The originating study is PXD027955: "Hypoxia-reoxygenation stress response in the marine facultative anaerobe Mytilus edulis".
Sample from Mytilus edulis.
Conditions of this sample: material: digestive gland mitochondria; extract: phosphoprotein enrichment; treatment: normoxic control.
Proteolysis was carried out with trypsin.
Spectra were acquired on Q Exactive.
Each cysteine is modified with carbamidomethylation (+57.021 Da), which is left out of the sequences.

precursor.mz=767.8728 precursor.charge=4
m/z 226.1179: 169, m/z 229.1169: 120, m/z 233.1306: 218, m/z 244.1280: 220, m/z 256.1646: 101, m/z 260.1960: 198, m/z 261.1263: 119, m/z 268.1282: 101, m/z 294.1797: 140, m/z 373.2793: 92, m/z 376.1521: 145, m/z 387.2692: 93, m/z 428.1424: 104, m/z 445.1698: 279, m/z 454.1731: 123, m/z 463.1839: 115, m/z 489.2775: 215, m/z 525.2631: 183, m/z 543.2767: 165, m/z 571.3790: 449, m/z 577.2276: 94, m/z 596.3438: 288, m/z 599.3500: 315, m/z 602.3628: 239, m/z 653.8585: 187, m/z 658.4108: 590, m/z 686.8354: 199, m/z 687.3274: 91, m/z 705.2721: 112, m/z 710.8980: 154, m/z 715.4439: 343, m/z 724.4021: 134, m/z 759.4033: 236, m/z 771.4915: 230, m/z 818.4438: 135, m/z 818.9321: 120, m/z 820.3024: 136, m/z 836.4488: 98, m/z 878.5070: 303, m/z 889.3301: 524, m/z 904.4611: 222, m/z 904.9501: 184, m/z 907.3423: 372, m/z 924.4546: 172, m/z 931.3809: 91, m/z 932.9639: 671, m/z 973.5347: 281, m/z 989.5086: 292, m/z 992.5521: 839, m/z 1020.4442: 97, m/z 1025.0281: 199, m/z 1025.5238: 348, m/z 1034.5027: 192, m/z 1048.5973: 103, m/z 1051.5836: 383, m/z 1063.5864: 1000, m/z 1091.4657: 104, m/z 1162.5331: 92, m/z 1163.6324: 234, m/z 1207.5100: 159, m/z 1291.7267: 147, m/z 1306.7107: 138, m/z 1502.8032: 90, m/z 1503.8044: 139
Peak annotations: 260.1960 = y2 | 373.2793 = y3 | 571.3790 = y5 | 658.4108 = y6 | 771.4915 = y7 | 1048.5973 = y9 | 1163.6324 = y10 | 1291.7267 = y11 | 904.4611 = y16(2+) | 932.9639 = y17(2+) | 989.5086 = y18(2+) | 1025.0281 = y19(2+) | 261.1263 = b2 | 376.1521 = b3 | 463.1839 = b4 | 577.2276 = b5 | 820.3024 = b7 | 907.3423 = b8 | 1091.4657 = b10 | 759.4033 = y13-NH3(2+) | 924.4546 = y17-NH3(2+) | 445.1698 = b4-H2O | 889.3301 = b8-H2O | 233.1306 = a2 | 229.1169 = int(ID) | 244.1280 = int(KD) | 1025.5238 = y19(2+) M+1
Match: M[Oxidation]IDSNQDSIAIGGDTNEKDNYISPTILK (almost certain)
Monoisotopic mass: 3067.4656 Da | Mass error: -1.1 ppm | Share of listed intensity explained: 46% | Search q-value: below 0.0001 | Precursor neutral mass: 3067.462 Da